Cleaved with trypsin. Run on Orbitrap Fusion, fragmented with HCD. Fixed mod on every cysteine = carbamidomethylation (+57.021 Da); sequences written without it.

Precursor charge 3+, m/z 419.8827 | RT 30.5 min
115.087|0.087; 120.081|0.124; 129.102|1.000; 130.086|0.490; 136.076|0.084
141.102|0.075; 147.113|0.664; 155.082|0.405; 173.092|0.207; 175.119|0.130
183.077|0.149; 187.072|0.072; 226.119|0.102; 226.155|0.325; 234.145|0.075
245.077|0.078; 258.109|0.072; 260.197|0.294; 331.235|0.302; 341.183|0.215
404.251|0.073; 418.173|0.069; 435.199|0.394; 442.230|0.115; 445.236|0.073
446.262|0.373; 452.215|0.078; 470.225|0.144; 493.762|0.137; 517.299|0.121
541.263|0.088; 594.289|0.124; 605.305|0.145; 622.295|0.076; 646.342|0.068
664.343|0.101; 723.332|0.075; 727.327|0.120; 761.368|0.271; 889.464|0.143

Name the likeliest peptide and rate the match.
EAAPKDEAN(deam)AIK (firm)

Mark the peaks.
- 147.113: y1
- 260.197: y2
- 331.235: y3
- 446.262: y4
- 517.299: y5
- 646.342: y6
- 761.368: y7
- 889.464: y8
- 445.236: y8 2+
- 493.762: y9 2+
- 129.102: y1-H2O
- 130.086: y1-NH3
- 183.077: b2-H2O
- 594.289: b6-H2O
- 723.332: b7-H2O
- 173.092: a2
- 187.072: int. AN(deam)
- 226.155: int. PK
- 245.077: int. DE
- 258.109: int. AN(deam)A
- 341.183: int. PKD
- 470.225: int. PKDE
- 541.263: int. PKDEA

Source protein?
Large ribosomal subunit protein bL12 (rplL, Q8RHI5), residues 98 to 109.

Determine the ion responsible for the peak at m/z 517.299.
The signal at m/z 517.299 is annotated y5: the last 5 residues (ANAIK), charge 1+.